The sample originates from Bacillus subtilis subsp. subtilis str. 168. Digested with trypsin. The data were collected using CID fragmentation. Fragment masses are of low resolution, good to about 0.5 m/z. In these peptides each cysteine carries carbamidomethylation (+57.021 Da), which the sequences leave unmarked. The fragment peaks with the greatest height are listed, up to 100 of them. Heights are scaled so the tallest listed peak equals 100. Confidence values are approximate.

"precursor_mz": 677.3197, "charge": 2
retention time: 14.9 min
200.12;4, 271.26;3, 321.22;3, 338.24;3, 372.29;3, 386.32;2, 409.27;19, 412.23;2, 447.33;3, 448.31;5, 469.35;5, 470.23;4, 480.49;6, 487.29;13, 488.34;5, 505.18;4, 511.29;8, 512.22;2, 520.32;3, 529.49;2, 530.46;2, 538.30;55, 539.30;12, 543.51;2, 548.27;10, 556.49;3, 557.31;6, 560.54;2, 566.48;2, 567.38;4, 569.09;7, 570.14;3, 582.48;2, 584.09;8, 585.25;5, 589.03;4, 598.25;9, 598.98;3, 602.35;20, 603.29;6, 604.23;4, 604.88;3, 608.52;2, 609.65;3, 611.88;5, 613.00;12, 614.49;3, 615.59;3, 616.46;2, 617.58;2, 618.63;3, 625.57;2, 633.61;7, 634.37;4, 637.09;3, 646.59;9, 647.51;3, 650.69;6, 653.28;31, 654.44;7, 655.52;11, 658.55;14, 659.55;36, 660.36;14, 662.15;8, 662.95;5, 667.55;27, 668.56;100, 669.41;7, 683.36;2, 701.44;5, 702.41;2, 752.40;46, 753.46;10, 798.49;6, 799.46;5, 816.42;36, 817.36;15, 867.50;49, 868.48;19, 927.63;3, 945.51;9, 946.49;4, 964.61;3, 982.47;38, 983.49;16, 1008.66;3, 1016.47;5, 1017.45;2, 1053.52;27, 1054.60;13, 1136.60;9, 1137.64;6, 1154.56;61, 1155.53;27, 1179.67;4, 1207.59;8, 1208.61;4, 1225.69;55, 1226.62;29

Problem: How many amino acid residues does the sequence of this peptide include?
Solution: Peptide length = 12 residues.

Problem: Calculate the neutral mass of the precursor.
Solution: The value is 1352.625 Da, the product of (m/z − 1.00728) and 2.

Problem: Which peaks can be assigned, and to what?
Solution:
- 338.24: y2
- 409.27: y3
- 538.30: y4
- 653.28: y5
- 752.40: y6
- 867.50: y7
- 982.47: y8
- 1053.52: y9
- 1154.56: y10
- 1225.69: y11
- 200.12: b2
- 372.29: b4
- 487.29: b5
- 602.35: b6
- 701.44: b7
- 816.42: b8
- 945.51: b9
- 1016.47: b10
- 1179.67: b11
- 321.22: y2-NH3
- 520.32: y4-H2O
- 1136.60: y10-H2O
- 1207.59: y11-H2O
- 469.35: b5-H2O
- 683.36: b7-H2O
- 798.49: b8-H2O
- 668.56: precursor-H2O++
- 488.34: b5 13C
- 539.30: y4 13C
- 603.29: b6 13C
- 654.44: y5 13C
- 702.41: b7 13C
- 753.46: y6 13C
- 817.36: b8 13C
- 868.48: y7 13C
- 946.49: b9 13C
- 983.49: y8 13C
- 1017.45: b10 13C
- 1054.60: y9 13C
- 1137.64: y10-H2O 13C
- 1155.53: y10 13C
- 1226.62: y11 13C

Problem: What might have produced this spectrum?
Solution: KATADDVDEAYR
Confidence: 0.99